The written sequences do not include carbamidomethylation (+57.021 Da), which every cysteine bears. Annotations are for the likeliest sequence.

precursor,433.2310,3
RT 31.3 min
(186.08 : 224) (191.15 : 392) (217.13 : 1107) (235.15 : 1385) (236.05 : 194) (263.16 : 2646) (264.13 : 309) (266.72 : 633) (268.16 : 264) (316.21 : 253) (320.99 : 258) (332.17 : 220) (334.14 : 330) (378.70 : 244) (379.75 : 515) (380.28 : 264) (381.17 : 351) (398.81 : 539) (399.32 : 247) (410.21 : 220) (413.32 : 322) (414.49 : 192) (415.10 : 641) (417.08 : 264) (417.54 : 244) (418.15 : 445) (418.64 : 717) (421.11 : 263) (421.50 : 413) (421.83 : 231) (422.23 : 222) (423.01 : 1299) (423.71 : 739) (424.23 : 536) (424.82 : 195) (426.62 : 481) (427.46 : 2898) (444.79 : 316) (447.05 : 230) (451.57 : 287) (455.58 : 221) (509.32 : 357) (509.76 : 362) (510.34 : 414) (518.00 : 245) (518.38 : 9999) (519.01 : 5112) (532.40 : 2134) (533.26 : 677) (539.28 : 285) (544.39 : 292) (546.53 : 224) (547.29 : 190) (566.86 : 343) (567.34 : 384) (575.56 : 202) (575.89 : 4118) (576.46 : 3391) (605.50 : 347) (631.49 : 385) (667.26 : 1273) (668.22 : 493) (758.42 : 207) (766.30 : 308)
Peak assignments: {"332.17": "y3", "519.01": "b9^2", "532.40": "y5", "533.26": "y5 iso1", "576.46": "b10^2", "631.49": "y6", "667.26": "b5", "668.22": "b5 iso1", "766.30": "b6"}
Best candidate: LYQFDVSLANK, strong, 90%
Formula: C60H92N14O18
Calculated monoisotopic mass: 1296.6714 Da
Precursor error: -0.2 ppm
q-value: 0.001
Organism: Homo sapiens
Measured neutral mass: 1296.671 Da

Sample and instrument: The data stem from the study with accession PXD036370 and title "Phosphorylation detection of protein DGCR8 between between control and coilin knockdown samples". The sample analysed here came from Homo sapiens. SDS-PAGE band of DGCR8 excised, reduced with DTT, alkylated with iodoacetamide, in-gel trypsin digested; nanoLC C18 90 min gradient; Orbitrap Fusion positive mode DDA, Orbitrap MS1, ion trap CID MS/MS. The proteins underwent trypsin digestion. MS instrument: Orbitrap Fusion | fragmentation: CID. Fragment m/z values are accurate only to about 0.5.